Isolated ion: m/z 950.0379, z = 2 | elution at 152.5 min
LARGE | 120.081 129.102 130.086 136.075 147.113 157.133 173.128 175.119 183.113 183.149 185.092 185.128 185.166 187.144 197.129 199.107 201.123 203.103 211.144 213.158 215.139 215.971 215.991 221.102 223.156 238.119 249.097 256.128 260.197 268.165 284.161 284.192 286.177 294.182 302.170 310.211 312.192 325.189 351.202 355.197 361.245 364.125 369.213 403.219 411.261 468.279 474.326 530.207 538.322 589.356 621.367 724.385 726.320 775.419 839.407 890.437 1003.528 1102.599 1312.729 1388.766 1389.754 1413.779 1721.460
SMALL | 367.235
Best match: LATTVTPLVLDGEDLTLK
Match probability: 99%
Calculated monoisotopic mass: 1898.0612 Da
Precursor mass error: +0.0 ppm
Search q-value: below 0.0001
Protein match: Aminopeptidase N (pepN, B4EVC1)
Observed mass: 1898.061 Da
Labelled peaks: 129.102 (y1-H2O); 130.086 (y1-NH3); 147.113 (y1); 157.133 (a2); 185.128 (b2); 260.197 (y2); 268.165 (b3-H2O); 284.161 (int TTV-H2O); 286.177 (b3); 294.182 (int TPL-H2O); 302.170 (int TTV); 310.211 (int PLV); 312.192 (int TPL); 361.245 (y3); 369.213 (b4-H2O); 403.219 (int TTVT); 411.261 (int VTPL); 468.279 (b5-H2O); 474.326 (y4); 538.322 (int PLVLD); 589.356 (y5); 775.419 (y7); 890.437 (y8); 1003.528 (y9); 1102.599 (y10); 1312.729 (y12); 1413.779 (y13)

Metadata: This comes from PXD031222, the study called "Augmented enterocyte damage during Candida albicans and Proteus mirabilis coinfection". Species listed for the study: Candida albicans and Proteus mirabilis HI4320. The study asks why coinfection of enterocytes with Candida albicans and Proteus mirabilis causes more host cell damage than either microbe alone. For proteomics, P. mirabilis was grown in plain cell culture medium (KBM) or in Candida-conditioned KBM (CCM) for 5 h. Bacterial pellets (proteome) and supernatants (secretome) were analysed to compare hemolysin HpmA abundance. Digestion of the proteins employed trypsin. For these measurements the instrument was Q Exactive HF.